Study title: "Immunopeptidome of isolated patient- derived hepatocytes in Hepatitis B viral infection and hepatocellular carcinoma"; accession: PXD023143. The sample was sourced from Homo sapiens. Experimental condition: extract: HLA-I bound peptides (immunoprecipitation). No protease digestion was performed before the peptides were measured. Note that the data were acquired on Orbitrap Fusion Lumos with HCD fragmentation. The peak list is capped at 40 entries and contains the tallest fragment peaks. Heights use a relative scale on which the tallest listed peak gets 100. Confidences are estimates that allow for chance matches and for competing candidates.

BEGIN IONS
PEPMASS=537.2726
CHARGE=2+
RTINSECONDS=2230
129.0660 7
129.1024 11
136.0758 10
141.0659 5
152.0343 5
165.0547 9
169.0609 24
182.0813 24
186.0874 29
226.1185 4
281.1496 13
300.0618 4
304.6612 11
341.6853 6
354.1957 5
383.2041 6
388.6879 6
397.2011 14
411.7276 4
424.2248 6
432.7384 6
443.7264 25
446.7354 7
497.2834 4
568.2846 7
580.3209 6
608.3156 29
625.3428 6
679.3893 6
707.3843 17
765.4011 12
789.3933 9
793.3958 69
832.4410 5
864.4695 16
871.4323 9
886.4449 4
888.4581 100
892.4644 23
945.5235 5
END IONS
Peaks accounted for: 182.0813 -> y1 +Y; 281.1496 -> y2 +V; 888.4581 -> y7; 186.0874 -> b2 +GQ; 568.2846 -> b5 +PRE; 793.3958 -> b7 +PQ; 397.2011 -> b7 2+; 892.4644 -> b8 +V; 446.7354 -> b8 2+; 871.4323 -> y7-NH3; 169.0609 -> b2-NH3; 388.6879 -> b7-NH3 2+; 765.4011 -> a7; 864.4695 -> a8; 226.1185 -> int QP; 383.2041 -> int PRE; 608.3156 -> int PREPQ; 707.3843 -> int PREPQV; 136.0758 -> imm(Y)
First choice: GQPREPQVY (very strong, 99%)
Mods: none | Chemical formula: C47H72N14O15 | Calculated monoisotopic mass: 1072.5302 Da | Precursor error: +0.5 ppm | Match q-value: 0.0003 | Precursor neutral mass: 1072.531 Da | Stretches of unproven order: G1-Q2, P3-E5, P6-Q7